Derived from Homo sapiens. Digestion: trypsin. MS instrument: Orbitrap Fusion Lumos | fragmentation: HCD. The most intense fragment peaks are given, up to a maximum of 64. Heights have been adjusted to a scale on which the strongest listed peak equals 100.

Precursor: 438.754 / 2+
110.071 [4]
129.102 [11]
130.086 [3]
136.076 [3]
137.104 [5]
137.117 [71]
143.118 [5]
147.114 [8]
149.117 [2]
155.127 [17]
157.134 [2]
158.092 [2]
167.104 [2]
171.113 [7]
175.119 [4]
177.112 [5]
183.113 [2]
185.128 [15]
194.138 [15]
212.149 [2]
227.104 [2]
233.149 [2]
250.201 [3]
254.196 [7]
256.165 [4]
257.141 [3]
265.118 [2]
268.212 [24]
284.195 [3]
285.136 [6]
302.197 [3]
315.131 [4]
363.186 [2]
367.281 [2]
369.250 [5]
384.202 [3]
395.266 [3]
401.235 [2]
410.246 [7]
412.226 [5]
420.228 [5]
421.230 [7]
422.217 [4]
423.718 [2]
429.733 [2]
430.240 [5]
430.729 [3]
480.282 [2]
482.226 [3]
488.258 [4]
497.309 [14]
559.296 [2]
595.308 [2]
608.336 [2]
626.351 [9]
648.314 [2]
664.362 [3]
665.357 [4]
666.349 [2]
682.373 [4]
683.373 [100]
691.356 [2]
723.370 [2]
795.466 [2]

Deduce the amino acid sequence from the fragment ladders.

With a charge of 2+, the precursor at m/z 438.754 amounts to 875.493 Da as a neutral molecule.

Here is the y series, read from the C-terminus and starting from water plus a proton (19.018):
y1 185.128: +166.110 = R(+10.01)
y2 256.165: +71.037 = A
y3 369.250: +113.085 = L/I
y4 497.309: +128.059 = Q
y5 626.351: +129.042 = E
y6 683.373: +57.022 = G
Final y -> MH+: 193.13 = an open gap

What the steps support is (193.13 Da)GEQLAR[+10.0083]; they leave the rest open. Mass does not tell L from I, so L stands for either.

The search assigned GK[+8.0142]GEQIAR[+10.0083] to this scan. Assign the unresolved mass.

193.13 = GK[+8.0142] (calculated 193.131)
Total: 875.494 Da calculated, 875.493 Da from the precursor.

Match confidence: 0.99
Identified fragments: 177.112 = b2-NH3; 185.128 = y1; 194.138 = b2; 233.149 = b3-H2O; 256.165 = y2; 315.131 = int. GEQ; 369.250 = y3; 410.246 = y7^2; 430.240 = prec-NH3^2; 480.282 = y4-NH3; 497.309 = y4; 608.336 = y5-H2O; 626.351 = y5; 665.357 = y6-H2O; 666.349 = y6-NH3; 683.373 = y6